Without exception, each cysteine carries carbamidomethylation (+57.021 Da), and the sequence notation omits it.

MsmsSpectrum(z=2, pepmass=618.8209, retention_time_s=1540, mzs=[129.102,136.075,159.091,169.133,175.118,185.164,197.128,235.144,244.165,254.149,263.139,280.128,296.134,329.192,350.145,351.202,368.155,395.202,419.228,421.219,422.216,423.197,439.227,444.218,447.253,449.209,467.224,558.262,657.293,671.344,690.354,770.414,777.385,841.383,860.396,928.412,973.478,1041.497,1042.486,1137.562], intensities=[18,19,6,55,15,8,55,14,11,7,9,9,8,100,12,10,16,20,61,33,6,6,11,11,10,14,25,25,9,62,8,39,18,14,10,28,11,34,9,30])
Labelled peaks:
175.12 → y1
329.19 → y3
444.22 → y4
558.26 → y5
671.34 → y6
770.41 → y7
1137.56 → y10
467.22 → b4
449.21 → b4-H2O
439.23 → a4
350.15 → internal HTE-H2O
368.16 → internal HTE
Top candidate: VHTEVLNDPGR (prob. 75%)
Observed mass: 1235.627 Da

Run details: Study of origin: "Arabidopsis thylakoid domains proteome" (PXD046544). The sample material stems from Arabidopsis thaliana. The sample: strain: Col-0; genotype: wild type; material: thylakoid grana fraction. The digesting enzyme was trypsin. The mass spectrometer used was Q Exactive, with HCD as the fragmentation method.